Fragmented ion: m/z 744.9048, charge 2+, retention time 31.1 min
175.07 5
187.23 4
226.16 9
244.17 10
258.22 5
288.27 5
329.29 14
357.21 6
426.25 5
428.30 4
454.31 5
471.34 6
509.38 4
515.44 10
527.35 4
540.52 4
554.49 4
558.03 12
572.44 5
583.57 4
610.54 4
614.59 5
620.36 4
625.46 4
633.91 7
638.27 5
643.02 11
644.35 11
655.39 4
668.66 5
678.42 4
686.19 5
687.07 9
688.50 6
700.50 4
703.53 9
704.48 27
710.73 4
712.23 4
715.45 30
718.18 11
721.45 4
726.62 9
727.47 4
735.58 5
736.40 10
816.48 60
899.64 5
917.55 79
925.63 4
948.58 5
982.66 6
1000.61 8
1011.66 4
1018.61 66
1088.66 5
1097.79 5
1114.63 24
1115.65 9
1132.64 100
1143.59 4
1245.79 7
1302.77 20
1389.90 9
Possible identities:
* VSGLNTTTAENIIR - confident, 99%
Modified residues: none; Formula: C62H109N19O23; Precursor mass error: +0.5 ppm; Explained intensity: 71%; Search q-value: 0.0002; Neutral mass: 1487.795 Da; Stretches of unproven order: none
Annotation:
  1132.64 y10
  917.55 y8
  1018.61 y9
  816.48 y7
  715.45 y6
  1114.63 y10-H2O
  1302.77 y12
  329.29 a4
  558.03 y10-H2O^2+
  644.35 y5
  643.02 y12-H2O^2+
  244.17 b3
  515.44 y4
  226.16 b3-H2O
  1389.90 y13
  1000.61 y9-H2O
  1245.79 y11
  357.21 b4
  471.34 b5
  572.44 b6
  1088.66 b11
  175.07 y1
  288.27 y2
  899.64 y8-H2O
  454.31 b5-NH3
  655.39 b7-H2O
  554.49 b6-H2O
  187.23 b2

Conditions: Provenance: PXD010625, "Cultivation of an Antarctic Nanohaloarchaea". Peptides were generated by digestion with trypsin. For these measurements the instrument was Orbitrap Fusion Lumos. Expect fragment mass errors of up to 0.5 m/z.